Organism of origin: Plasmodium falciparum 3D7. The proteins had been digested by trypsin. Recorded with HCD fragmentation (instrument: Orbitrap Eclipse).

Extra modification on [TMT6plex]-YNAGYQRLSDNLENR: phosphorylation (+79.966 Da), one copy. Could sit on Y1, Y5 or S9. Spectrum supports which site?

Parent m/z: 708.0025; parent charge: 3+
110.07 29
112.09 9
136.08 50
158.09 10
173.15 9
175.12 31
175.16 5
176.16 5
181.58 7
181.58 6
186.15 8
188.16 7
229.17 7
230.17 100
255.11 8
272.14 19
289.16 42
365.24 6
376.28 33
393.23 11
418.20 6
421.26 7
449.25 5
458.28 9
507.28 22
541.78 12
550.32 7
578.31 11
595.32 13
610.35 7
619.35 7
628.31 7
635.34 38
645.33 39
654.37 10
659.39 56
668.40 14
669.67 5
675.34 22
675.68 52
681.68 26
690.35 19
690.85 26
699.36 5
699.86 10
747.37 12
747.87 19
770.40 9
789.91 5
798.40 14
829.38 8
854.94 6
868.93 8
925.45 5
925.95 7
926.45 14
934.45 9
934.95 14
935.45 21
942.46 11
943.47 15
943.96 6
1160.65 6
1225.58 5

It is on S9, making the peptide [TMT6plex]-YNAGYQRLS[Phospho]DNLENR. What is seen for b7++ at 541.78, b5+ at 798.40 and b6+ at 926.45 fits S9 and does not fit Y5. Fits S9, not Y1: b2+ at 507.28, b4+ at 635.34 and b6+ at 926.45.

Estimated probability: 99%
What each peak is:
175.12  y1+
289.16  y2+
418.20  y3+
645.33  y5+
393.23  b1+
507.28  b2+
578.31  b3+
635.34  b4+
798.40  b5+
926.45  b6+
541.78  b7++
158.09  y1-NH3+
272.14  y2-NH3+
628.31  y5-NH3+
829.38  y7-H3PO4+
942.46  y8-H3PO4+
690.35  b10-H3PO4++
747.37  b11-H3PO4++
365.24  a1+
550.32  a3+
770.40  a5+
675.34  precursor-H3PO4+++
112.09  imm R-NH3
136.08  imm Y
230.17  intact tag
675.68  precursor-H3PO4+++ iso1
690.85  b10-H3PO4++ iso1
747.87  b11-H3PO4++ iso1